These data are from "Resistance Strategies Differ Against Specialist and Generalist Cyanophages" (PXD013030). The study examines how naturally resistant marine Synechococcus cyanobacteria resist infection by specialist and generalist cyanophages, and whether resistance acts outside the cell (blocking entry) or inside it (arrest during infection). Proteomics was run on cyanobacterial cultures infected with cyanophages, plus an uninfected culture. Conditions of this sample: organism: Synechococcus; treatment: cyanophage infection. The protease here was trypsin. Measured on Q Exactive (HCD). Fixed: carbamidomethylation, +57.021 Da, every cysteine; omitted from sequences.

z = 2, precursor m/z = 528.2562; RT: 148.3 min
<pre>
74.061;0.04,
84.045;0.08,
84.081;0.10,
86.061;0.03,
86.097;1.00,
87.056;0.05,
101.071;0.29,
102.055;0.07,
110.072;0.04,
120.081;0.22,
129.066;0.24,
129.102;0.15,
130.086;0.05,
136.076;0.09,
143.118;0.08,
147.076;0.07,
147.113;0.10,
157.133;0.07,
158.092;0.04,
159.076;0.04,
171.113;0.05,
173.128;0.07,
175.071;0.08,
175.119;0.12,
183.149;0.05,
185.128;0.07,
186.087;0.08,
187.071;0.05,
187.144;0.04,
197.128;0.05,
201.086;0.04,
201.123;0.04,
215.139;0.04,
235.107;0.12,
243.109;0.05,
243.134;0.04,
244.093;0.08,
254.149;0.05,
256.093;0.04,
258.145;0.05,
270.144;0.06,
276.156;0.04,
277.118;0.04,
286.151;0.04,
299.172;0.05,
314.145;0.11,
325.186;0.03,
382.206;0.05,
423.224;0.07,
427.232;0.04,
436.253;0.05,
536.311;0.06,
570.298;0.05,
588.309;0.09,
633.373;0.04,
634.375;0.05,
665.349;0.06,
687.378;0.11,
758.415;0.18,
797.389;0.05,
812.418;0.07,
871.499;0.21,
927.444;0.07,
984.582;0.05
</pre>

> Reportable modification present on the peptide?
None.

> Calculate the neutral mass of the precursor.
Subtract 1.00728 from the m/z and multiply the result by 2: 1054.498 Da.

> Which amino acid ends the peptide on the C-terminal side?
K = lysine.

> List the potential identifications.
GADFELFEK
Posterior probability: 99%

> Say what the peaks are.
- 147.113: y1
- 276.156: y2
- 423.224: y3
- 536.311: y4
- 665.349: y5
- 812.418: y6
- 927.444: y7
- 129.066: b2
- 244.093: b3
- 129.102: y1-H2O
- 130.086: y1-NH3
- 258.145: y2-H2O
- 101.071: a2
- 159.076: int. AD-CO
- 187.071: int. AD
- 215.139: int. EL-CO
- 243.134: int. EL
- 277.118: int. FE
- 84.045: imm. E-H2O
- 84.081: imm. K-NH3
- 86.097: imm. L/I
- 102.055: imm. E
- 120.081: imm. F

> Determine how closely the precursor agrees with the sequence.
The computed m/z is 528.2558; the error is therefore +0.7 ppm.

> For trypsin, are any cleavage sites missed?
It has none.

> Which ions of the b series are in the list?
b2 and b3.

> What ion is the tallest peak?
m/z 86.097 is due to imm. L/I, that is, the immonium ion of leucine or isoleucine.